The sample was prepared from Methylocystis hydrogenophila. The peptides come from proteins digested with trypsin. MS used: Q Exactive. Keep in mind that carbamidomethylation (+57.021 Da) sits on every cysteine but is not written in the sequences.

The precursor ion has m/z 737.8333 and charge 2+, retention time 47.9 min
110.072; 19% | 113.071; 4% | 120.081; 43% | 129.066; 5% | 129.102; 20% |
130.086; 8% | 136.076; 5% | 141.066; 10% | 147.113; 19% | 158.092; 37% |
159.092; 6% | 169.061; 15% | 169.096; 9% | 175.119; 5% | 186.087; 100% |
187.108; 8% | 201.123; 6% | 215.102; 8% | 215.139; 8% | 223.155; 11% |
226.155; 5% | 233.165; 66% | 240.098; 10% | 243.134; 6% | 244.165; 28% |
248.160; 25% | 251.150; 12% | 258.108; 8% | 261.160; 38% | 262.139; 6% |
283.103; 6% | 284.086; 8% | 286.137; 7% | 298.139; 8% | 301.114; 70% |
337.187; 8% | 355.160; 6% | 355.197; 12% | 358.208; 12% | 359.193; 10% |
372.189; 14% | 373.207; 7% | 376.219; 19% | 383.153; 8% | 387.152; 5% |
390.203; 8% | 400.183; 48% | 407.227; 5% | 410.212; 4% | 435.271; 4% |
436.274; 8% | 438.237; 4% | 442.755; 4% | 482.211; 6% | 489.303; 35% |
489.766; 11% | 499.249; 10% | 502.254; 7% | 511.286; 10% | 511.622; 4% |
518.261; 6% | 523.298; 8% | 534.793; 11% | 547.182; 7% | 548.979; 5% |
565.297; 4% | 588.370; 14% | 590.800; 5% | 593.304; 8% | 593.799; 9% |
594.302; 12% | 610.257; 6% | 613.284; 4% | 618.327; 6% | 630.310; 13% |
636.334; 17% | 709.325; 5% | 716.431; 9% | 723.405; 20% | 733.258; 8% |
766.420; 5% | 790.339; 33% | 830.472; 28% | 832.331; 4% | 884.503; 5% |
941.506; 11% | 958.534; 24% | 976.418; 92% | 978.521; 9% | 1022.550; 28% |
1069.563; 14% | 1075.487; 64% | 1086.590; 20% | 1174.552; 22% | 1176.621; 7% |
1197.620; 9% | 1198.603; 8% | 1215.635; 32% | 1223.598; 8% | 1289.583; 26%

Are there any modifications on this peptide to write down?
None to report.

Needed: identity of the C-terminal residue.
K, lysine.

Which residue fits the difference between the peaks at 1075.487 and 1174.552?
Gap: 99.065 | Match: valine (V) | Residue mass: 99.068

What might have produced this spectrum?
NADVVWCQEEPK
P(correct): 99%

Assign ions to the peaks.
y1 = 147.113; y2 = 244.165; y3 = 373.207; y4 = 502.254; y5 = 630.310; y6 = 790.339; y7 = 976.418; y8 = 1075.487; y9 = 1174.552; y10 = 1289.583; b2 = 186.087; b3 = 301.114; b4 = 400.183; b5 = 499.249; y1-18 = 129.102; y1-17 = 130.086; y2-18 = 226.155; y3-18 = 355.197; y5-17 = 613.284; b2-17 = 169.061; b3-18 = 283.103; b3-17 = 284.086; b4-17 = 383.153; a2 = 158.092; a4 = 372.189; internal DV-28 = 187.108; internal DV = 215.102; internal QE-18 = 240.098; internal QE = 258.108; internal QEE = 387.152; internal CQEE = 547.182; imm(W) = 159.092
Looks chimeric with: FLEQQNQVLQTK, charge 2, m/z 738.40; its peaks: y2 = 248.160; b2 = 261.160; y3 = 376.219; b3 = 390.203; y4 = 489.303; b4 = 518.261; y5 = 588.370; y6 = 716.431; y7 = 830.472; y8 = 958.534; y9 = 1086.590; y10 = 1215.635